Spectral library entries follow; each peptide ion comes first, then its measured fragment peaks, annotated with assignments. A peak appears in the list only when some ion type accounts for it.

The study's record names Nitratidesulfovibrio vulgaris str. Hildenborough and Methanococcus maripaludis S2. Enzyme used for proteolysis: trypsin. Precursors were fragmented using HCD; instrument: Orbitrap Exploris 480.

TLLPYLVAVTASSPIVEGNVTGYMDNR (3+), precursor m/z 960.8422
136.076	23	imm(Y)
143.119	11	int. VA-CO
171.114	13	int. VA
175.120	15	y(1)+
183.150	24	int. LP-CO
187.145	49	a(2)+
211.145	20	int. LP
214.120	10	int. NV
215.140	78	b(2)+
261.125	17	int. PY
289.163	36	y(2)+
310.215	13	b(3)-H2O+
328.226	21	b(3)+
374.208	24	int. LPY
404.191	11	y(3)+
439.260	9	int. PIVE
473.278	19	int. PYLV
535.226	24	y(4)+
544.314	26	int. PYLVA
588.340	11	b(5)+
643.387	24	int. PYLVAV
701.426	12	b(6)+
755.315	48	y(6)+
782.885	13	y(14)++
800.490	17	b(7)+
856.364	100	y(7)+
861.406	18	y(16)-NH3++
871.529	11	b(8)+
970.591	12	b(9)+
1069.478	17	y(9)+
1126.495	60	y(10)+
1238.530	10	y(11)-NH3+
1255.535	36	y(11)+
1354.618	21	y(12)+
1564.761	13	y(14)+
1565.774	18	y(14)+ iso1
Assignment confidence: high